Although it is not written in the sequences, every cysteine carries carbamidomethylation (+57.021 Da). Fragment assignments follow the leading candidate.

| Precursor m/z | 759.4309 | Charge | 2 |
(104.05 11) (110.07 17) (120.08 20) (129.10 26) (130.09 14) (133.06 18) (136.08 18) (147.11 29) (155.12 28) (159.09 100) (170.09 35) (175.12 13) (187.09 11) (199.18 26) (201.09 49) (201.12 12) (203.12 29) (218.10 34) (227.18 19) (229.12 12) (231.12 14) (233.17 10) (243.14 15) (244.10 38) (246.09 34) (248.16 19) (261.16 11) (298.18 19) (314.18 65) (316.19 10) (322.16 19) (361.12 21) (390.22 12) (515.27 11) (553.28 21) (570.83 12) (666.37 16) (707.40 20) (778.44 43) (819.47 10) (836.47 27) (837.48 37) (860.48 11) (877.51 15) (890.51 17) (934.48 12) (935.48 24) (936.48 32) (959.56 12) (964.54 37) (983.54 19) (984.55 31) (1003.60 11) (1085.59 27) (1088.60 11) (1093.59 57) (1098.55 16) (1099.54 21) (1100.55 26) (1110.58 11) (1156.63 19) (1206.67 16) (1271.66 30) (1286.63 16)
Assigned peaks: y1 +K 147.11, y2 +T 248.16, y7 819.47, y8 +A 890.51, y9 +L 1003.60, y10++ +H 570.83, b4 515.27, y1-H2O 129.10, y1-NH3 130.09, b7-H2O 778.44, imm(H) 110.07, imm(F) 120.08, imm(Y) 136.08
Leading candidate: TYLHLAPDFVLTK
Estimated probability: 85%
PTMs: none | Intensity explained: 17% | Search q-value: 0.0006 | Residues the ladder does not order: T1-L3, P7-L11

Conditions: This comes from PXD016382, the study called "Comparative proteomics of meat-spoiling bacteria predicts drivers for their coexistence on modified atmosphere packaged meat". The sample: material: bacterial cells; medium: meat simulation medium; time: exponential growth phase. Enzyme: trypsin. Acquired on Q Exactive HF-X with HCD.